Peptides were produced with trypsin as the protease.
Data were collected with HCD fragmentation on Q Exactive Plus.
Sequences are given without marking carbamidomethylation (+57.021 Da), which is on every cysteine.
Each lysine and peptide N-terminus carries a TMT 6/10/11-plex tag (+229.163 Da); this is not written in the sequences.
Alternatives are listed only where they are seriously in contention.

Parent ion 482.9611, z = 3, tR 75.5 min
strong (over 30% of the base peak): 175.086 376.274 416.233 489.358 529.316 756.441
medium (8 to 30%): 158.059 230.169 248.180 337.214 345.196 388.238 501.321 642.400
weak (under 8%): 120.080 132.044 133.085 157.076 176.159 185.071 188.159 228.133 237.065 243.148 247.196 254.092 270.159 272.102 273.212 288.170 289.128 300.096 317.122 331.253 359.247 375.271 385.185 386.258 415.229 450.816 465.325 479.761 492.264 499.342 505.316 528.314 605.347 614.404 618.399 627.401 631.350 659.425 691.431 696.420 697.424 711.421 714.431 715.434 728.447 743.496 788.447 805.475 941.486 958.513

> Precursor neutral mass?
In daltons, 1445.861, from (m/z − 1.00728) × 3.

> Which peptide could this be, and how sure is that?
DALLNW(ox)LK (strong)

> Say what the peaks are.
| m/z | ion |
|---|---|
| 228.133 | internal-LN |
| 230.169 | intact tag |
| 289.128 | internal-NW(ox)-CO |
| 317.122 | internal-NW(ox) |
| 345.196 | b(1) |
| 359.247 | y(1)-NH3 |
| 376.274 | y(1) |
| 388.238 | a(2) |
| 416.233 | b(2) |
| 489.358 | y(2) |
| 501.321 | a(3) |
| 529.316 | b(3) |
| 614.404 | a(4) |
| 642.400 | b(4) |
| 691.431 | y(3) |
| 728.447 | a(5) |
| 756.441 | b(5) |
| 788.447 | y(4)-NH3 |
| 805.475 | y(4) |
| 941.486 | b(6)-NH3 |
| 958.513 | b(6) |